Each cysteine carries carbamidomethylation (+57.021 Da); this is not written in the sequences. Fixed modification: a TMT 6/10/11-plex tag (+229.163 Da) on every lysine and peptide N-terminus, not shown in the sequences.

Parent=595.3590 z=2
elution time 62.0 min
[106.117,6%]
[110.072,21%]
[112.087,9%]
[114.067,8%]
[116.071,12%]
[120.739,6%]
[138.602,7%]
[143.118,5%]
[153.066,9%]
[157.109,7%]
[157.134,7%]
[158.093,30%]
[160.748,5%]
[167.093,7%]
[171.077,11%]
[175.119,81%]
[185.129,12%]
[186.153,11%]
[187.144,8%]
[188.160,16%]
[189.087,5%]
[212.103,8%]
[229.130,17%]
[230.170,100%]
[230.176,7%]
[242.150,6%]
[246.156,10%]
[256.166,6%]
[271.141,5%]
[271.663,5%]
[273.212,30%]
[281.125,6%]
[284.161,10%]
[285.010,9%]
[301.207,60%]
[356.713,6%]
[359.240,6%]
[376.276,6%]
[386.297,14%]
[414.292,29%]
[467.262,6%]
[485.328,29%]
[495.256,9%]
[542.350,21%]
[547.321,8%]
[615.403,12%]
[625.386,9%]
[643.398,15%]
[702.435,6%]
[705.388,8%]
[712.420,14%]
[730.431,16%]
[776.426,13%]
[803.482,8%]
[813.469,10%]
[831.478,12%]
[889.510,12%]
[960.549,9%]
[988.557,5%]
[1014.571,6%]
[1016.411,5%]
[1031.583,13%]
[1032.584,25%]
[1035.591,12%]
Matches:
1. ALAGTSTLAR 0.99
Mass error: +0.4 ppm; Intensity explained: 69%; Cleavages seen: 9 of 9; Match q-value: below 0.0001; Residues whose order the peaks leave open: none
Labelled peaks:
- 230.170: whole tag
- 175.119: y1
- 301.207: b1
- 273.212: a1
- 158.093: y1-NH3
- 485.328: b3
- 414.292: b2
- 542.350: b4
- 229.130: y2-NH3
- 730.431: b6
- 643.398: b5
- 712.420: b6-H2O
- 386.297: a2
- 776.426: y8
- 889.510: y9
- 615.403: a5
- 185.129: internal-LA
- 831.478: b7
- 171.077: internal-TS-H2O
- 246.156: y2
- 813.469: b7-H2O
- 625.386: b5-H2O
- 112.087: imm R-NH3
- 803.482: a7
- 547.321: y5
- 705.388: y7
- 157.109: y1-H2O
- 157.134: internal-LA-CO
- 702.435: a6
- 242.150: internal-LAG
- 359.240: y3
- 189.087: internal-TS

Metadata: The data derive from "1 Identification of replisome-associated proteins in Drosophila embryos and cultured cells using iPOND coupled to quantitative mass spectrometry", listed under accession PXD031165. Source organism: Drosophila melanogaster. Sample details: material: whole embryos; time: 3-5 h after egg laying (post-MZT); extract: iPOND streptavidin pull-down of EdU-labelled nascent chromatin; multiplexed conditions: EdU pulse and thymidine chase replicates. The enzyme used for digestion was trypsin. Precursors were fragmented using HCD.